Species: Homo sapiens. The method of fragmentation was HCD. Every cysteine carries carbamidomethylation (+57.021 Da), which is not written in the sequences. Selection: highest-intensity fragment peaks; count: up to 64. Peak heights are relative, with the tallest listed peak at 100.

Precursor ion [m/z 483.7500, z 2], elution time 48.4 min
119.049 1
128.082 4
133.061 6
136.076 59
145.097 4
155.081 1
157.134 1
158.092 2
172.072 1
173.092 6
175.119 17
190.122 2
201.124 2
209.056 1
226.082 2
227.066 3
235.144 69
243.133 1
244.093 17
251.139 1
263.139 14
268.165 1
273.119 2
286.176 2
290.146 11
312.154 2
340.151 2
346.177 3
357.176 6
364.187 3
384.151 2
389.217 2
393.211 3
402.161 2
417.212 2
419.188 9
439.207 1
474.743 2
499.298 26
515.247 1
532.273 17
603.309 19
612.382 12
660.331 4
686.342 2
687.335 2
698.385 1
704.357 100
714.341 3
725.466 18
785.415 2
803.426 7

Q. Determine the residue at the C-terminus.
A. Residue: arginine (R).

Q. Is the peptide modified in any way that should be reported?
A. No.

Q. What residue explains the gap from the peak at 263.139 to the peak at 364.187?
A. The step is 101.048; threonine (T) has residue mass 101.048 and matches it.

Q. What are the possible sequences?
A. YVTAIEDR
Match confidence: 99%
Not ruled out: none in contention

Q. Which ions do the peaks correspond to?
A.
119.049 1 ?
128.082 4 ?
133.061 6 ?
136.076 59 immonium Y
145.097 4 internal TA-CO
155.081 1 internal TA-H2O
157.134 1 ?
158.092 2 y1-NH3
172.072 1 ?
173.092 6 internal TA
175.119 17 y1
190.122 2 ?
201.124 2 internal VT
209.056 1 ?
226.082 2 ?
227.066 3 ?
235.144 69 a2
243.133 1 internal IE
244.093 17 ?
251.139 1 ?
263.139 14 b2
268.165 1 internal TAI-H2O
273.119 2 y2-NH3
286.176 2 internal TAI
290.146 11 y2
312.154 2 ?
340.151 2 ?
346.177 3 b3-H2O
357.176 6 ?
364.187 3 b3
384.151 2 ?
389.217 2 ?
393.211 3 y7-H2O 2+
402.161 2 y3-NH3
417.212 2 b4-H2O
419.188 9 y3
439.207 1 ?
474.743 2 parent-H2O 2+
499.298 26 ?
515.247 1 y4-NH3
532.273 17 y4
603.309 19 y5
612.382 12 ?
660.331 4 ?
686.342 2 y6-H2O
687.335 2 y6-NH3
698.385 1 ?
704.357 100 y6
714.341 3 ?
725.466 18 ?
785.415 2 y7-H2O
803.426 7 y7

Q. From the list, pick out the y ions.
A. y1, y2, y3, y4, y5, y6 and y7.